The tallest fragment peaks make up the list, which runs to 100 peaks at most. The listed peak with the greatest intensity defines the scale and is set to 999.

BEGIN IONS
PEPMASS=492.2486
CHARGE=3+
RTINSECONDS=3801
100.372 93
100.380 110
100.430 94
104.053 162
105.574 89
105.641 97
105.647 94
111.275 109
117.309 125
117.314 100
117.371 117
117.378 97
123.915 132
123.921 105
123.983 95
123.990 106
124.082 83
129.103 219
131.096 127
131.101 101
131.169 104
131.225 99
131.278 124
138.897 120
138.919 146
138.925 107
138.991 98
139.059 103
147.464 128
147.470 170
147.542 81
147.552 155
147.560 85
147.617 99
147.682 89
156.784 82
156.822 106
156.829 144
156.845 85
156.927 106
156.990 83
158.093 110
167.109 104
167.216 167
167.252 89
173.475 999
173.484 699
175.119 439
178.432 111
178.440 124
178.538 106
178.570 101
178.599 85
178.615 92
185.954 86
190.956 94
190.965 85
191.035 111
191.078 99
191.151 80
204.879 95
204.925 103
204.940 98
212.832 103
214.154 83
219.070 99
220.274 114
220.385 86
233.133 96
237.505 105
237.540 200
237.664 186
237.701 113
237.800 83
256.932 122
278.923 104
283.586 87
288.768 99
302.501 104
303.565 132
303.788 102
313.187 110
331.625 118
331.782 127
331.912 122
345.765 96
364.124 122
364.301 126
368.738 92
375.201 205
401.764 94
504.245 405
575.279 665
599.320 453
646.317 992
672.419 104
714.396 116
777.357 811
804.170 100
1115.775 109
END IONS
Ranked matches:
* VDKANAVMAAEAER 0.99
Precursor mass error: -0.4 ppm; Intensity explained: 27%; Cleavages seen: 7 of 13; Taxon: Nitratidesulfovibrio vulgaris
Peak identities:
- 175.119: y1 +R
- 375.201: y3 +AE
- 504.245: y4 +E
- 575.279: y5 +A
- 646.317: y6 +A
- 777.357: y7 +M
- 599.320: b6
- 158.093: y1-NH3
- 104.053: imm(M)

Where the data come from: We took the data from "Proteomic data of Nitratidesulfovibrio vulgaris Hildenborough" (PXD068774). The sample comes from Nitratidesulfovibrio vulgaris str. Hildenborough. Sample details: strain: Hildenborough DSM 644; material: whole cell pellet; treatment: no sulfamethoxazole; dose: 0 µM; medium: hydrogen, acetate, sulfate; time: day 31, late stationary phase; extract: tryptic digest of crude extract. The protease used was trypsin. Peptides were fragmented with HCD and the spectra were recorded on Orbitrap Fusion.